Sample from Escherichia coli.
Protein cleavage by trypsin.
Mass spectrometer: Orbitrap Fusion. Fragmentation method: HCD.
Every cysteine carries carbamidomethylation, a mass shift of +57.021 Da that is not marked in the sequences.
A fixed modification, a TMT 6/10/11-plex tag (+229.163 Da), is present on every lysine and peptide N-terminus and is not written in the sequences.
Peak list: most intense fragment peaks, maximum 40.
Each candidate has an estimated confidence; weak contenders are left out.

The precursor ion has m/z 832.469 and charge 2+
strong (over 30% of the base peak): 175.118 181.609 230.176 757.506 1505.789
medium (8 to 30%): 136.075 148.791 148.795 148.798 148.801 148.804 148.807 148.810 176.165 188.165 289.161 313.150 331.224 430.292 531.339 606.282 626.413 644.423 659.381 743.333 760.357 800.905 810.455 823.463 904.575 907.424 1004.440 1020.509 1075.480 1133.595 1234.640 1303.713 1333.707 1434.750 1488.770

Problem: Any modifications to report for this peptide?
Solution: No modifications to list.

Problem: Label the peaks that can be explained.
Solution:
- y1 +R, 175.118
- y2 +N, 289.161
- y7, 760.357
- y8 +F, 907.424
- y9 +L, 1020.509
- y10 +L, 1133.595
- y11 +T, 1234.640
- y12 +V, 1333.707
- b1 +T, 331.224
- b2 +V, 430.292
- b3 +T, 531.339
- b4 +L, 644.423
- b5 +L, 757.506
- b6 +F, 904.575
- y7-NH3, 743.333
- b4-H2O, 626.413
- precursor-H2O²⁺, 823.463

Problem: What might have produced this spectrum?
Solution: TVTLLFPSTGENR [0.99]

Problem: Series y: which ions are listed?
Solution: y1, y2, y7, y8, y9, y10, y11 and y12.

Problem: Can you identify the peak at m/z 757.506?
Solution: mz=757.506; ion=b5; description=the first 5 residues (TVTLL), charge 1+

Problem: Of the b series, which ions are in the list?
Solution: b1, b2, b3, b4, b5 and b6.

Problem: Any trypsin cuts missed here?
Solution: Zero missed sites.